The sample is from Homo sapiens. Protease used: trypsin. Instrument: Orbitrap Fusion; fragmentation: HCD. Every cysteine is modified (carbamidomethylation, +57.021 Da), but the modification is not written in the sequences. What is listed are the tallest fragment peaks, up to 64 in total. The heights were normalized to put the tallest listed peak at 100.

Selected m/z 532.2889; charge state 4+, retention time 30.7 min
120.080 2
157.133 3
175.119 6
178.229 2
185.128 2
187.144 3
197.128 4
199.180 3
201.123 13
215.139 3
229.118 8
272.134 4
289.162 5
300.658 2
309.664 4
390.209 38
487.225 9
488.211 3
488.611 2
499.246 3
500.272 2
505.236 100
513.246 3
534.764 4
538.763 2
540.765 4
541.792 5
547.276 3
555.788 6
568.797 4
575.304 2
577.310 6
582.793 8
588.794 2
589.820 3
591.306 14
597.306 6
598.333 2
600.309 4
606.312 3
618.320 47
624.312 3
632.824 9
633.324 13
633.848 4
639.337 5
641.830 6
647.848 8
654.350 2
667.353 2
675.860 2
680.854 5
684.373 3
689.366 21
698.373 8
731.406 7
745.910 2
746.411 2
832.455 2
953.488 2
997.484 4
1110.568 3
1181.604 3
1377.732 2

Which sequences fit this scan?
DIFHKNNQLALTLIDTNR (99%)

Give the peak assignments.
505.236: y4
618.320: y5
390.209: y3
689.366: b12-H2O++
591.306: b10++
201.123: a2
487.225: y4-H2O
582.793: b10-NH3++
647.848: b11++
229.118: b2
698.373: b12++
731.406: y6
555.788: b9++
175.119: y1
639.337: b11-NH3++
289.162: y2
997.484: b8
272.134: y2-NH3
309.664: y5++
600.309: y5-H2O
197.128: internal-LT-H2O
1110.568: b9
499.246: b8++
624.312: b5-NH3
215.139: internal-LT
157.133: internal-LA-CO
488.211: y4-NH3
187.144: internal-LT-CO
547.276: b9-NH3++
1181.604: b10
513.246: b4
746.411: b13-H2O++ iso1
120.080: immonium F
745.910: b13-H2O++
185.128: internal-LA
300.658: y5-H2O++
832.455: y7
500.272: y9-NH3++
1377.732: b12-H2O